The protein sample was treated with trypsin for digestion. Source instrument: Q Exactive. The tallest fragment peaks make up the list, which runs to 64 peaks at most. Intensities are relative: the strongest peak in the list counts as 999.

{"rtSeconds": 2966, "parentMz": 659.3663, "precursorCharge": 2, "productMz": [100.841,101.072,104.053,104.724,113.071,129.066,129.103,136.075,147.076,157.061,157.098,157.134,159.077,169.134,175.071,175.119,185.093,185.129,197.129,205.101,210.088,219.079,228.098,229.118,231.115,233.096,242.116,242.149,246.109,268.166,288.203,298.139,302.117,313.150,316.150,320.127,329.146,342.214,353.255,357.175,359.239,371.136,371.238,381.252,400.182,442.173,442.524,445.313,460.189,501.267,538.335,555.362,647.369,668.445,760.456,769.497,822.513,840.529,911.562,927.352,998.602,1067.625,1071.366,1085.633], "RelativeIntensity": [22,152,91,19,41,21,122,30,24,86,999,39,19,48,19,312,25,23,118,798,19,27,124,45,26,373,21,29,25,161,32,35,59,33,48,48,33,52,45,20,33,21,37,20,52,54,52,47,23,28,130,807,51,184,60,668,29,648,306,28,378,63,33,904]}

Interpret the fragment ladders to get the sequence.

The precursor appears at m/z 659.3663 with charge 2+; its neutral mass is 1316.718 Da.

y series from the C-terminal end, starting value H2O + H+ (19.018):
y1 175.119: +156.101 = R
y2 288.203: +113.084 = L/I
y3 359.239: +71.036 = A
y5 555.362: +196.123 = possibly P + V
y6 668.445: +113.083 = L/I
y7 769.497: +101.052 = T
y8 840.529: +71.032 = A
y9 911.562: +71.033 = A
y10 998.602: +87.040 = S
y11 1085.633: +87.031 = S
From the last y ion to the whole peptide (MH+): 232.09 = possibly M + T

b series, read from the N-terminus, beginning at a proton (1.007):
b2 233.096: +232.089 = possibly M + T
b3 320.127: +87.031 = S

Together the steps give (232.089 Da)SSAATL(196.123 Da)ALR, with each open stretch written as its mass. Mass does not tell L from I, so L stands for either.

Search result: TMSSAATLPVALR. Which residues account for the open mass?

232.089 Da is TM, whose residues add up to 232.088.
196.123 Da is PV, whose residues add up to 196.121.
Peptide mass: 1316.712 Da (calculated).

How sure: 99%
Labelled peaks:
- 1085.633: y11
- 555.362: y5
- 205.101: a2
- 769.497: y7
- 840.529: y8
- 998.602: y10
- 233.096: b2
- 175.119: y1
- 911.562: y9
- 668.445: y6
- 268.166: int. PVA
- 538.335: y5-NH3
- 228.098: int. SSA-H2O
- 197.129: int. PV
- 104.053: Imm-M
- 157.061: int. SS-H2O
- 1067.625: y11-H2O
- 302.117: b3-H2O
- 342.214: y3-NH3
- 320.127: b3
- 169.134: int. PV-CO
- 157.134: int. AL-CO
- 359.239: y3
- 288.203: y2
- 822.513: y8-H2O
- 219.079: int. MS
- 246.109: int. SSA
- 147.076: int. SS-CO
- 460.189: b5-H2O
- 185.129: int. AL
- 381.252: int. LPVA
- 159.077: int. SA
- 175.071: int. SS